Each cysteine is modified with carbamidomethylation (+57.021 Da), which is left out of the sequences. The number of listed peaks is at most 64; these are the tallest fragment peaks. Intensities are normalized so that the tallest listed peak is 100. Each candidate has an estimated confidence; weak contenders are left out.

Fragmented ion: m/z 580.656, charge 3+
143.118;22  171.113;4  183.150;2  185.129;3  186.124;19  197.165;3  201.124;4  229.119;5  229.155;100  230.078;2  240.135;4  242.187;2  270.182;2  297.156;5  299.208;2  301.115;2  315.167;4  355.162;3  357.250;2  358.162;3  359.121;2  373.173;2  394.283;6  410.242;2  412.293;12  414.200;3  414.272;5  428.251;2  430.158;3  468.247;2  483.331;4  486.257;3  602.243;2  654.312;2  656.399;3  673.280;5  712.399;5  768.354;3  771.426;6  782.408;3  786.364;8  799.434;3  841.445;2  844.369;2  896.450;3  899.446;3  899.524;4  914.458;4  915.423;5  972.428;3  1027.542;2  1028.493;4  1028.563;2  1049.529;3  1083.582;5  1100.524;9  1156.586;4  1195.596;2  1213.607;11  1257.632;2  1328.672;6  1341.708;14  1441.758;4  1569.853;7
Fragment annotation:
229.155: y2 +PL
357.250: y3 +K
414.272: y4 +G
656.399: y6 +LE
771.426: y7 +D
899.524: y8 +K
1028.563: y9 +E
1257.632: y11 +ND
1328.672: y12 +A
1441.758: y13 +L
1569.853: y14 +K
171.113: b2 +GI
299.208: b3 +K
412.293: b4 +L
483.331: b5 +A
712.399: b7 +ND
841.445: b8 +E
394.283: b4-H2O
143.118: a2
185.129: internal LA
186.124: internal GK
201.124: internal DL-CO
229.119: internal DL
230.078: internal ND
242.187: internal IK
297.156: internal EGK-H2O
301.115: internal AND
315.167: internal EGK
355.162: internal DEK-H2O
358.162: internal DLE
359.121: internal NDE
373.173: internal DEK
414.200: internal LAND
428.251: internal LEGK
430.158: internal ANDE
486.257: internal EKDL
Candidate peptides:
1. GIKLANDEKDLEGKPL	secure, 98%
Matched intensity: 70%
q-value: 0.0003
Organism: Caenorhabditis elegans
Neutral mass: 1738.946 Da
Order not shown by the fragments: G1-I2, N6-D7, L11-E12, P15-L16

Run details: Sample organism: Caenorhabditis elegans. Experimental condition: strain: syp-4::ha(ie29); gfp::cosa-1(meIs8); genotype: HA-tagged SYP-4, GFP-tagged COSA-1; material: meiotic nuclei from germline; time: young adult (48 hours after L1); medium: peptone-enriched nematode growth medium with E. coli OP50; treatment: bait: anti-HA antibody (SYP-4::HA); extract: anti-HA immunoprecipitation, in-gel digestion. Protease for the digest: chymotrypsin.